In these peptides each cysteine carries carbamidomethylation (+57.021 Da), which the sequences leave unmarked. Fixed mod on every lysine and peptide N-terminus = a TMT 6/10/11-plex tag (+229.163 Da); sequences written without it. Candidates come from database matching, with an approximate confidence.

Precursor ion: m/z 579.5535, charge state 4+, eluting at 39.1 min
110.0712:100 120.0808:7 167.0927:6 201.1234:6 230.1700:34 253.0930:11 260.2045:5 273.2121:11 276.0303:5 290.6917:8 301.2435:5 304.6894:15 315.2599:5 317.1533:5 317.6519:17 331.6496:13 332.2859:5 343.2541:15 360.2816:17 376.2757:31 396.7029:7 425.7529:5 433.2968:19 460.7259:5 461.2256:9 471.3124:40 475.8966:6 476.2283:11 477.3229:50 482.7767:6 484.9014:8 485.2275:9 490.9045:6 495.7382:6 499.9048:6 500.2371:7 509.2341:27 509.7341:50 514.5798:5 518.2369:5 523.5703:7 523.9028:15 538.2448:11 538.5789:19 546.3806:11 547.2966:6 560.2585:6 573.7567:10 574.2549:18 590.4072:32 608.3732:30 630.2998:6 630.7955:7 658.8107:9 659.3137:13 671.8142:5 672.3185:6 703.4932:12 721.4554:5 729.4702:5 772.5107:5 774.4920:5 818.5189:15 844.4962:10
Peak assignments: Imm-H (110.0712), tag ion (230.1700), HD internal (253.0930), b(3)(2+) (304.6894), a(1) (315.2599), b(1) (343.2541), y(1) (376.2757), b(5)(2+) (425.7529), b(2) (471.3124), y(2) (477.3229), b(6)(2+) (482.7767), b(10)(3+) (499.9048), b(10)(3+) isotope (500.2371), b(11)(3+) (538.2448), b(11)(3+) isotope (538.5789), b(7)(2+) (573.7567), y(3) (590.4072), b(3) (608.3732), b(8)(2+) (630.2998), b(8)(2+) isotope (630.7955), b(9)-H2O(2+) (671.8142), b(9)-H2O(2+) isotope (672.3185), y(4) (703.4932), b(4) (721.4554), y(5) (818.5189)
Suggested sequence: LQHLENELTHDIITK with an iron(III) ion in place of three protons (+52.911 Da) (unlocalised) (fairly confident, 90%)
Taxon: Homo sapiens

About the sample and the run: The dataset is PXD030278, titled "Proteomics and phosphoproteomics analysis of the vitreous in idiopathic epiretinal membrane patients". The sample material stems from Homo sapiens. Conditions of this sample: material: vitreous humor. Proteolysis: trypsin. The spectra come from Orbitrap Exploris 480, and fragmentation was by HCD.